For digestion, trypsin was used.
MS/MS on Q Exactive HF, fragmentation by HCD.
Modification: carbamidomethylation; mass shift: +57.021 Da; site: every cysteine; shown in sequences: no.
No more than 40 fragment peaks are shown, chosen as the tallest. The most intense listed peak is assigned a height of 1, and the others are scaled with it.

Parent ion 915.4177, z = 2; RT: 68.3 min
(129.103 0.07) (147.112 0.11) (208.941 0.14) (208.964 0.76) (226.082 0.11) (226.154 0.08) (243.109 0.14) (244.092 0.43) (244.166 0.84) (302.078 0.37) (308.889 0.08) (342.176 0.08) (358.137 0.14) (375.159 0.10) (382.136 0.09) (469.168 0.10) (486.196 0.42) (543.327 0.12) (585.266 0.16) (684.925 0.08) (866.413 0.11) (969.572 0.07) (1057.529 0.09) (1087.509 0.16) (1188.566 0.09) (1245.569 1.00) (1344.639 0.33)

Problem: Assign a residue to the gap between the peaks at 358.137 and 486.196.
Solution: The residue matching the gap of 128.059 is glutamine (Q), residue mass 128.059.

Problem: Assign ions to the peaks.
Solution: {"147.112": "y1", "244.166": "y2", "543.327": "y4", "1087.509": "y9", "1188.566": "y10", "1245.569": "y11", "1344.639": "y12", "244.092": "b2", "358.137": "b3", "486.196": "b4", "585.266": "b5", "129.103": "y1-18", "226.154": "y2-18", "226.082": "b2-18", "469.168": "b4-17", "243.109": "NQ internal", "342.176": "NQV internal"}

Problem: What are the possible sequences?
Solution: NENQVGTGENEDWLPK
P(correct): 0.99

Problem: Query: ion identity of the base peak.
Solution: The peak at m/z 1245.569 comes from y11, that is, the last 11 residues (GTGENEDWLPK), charge 1+.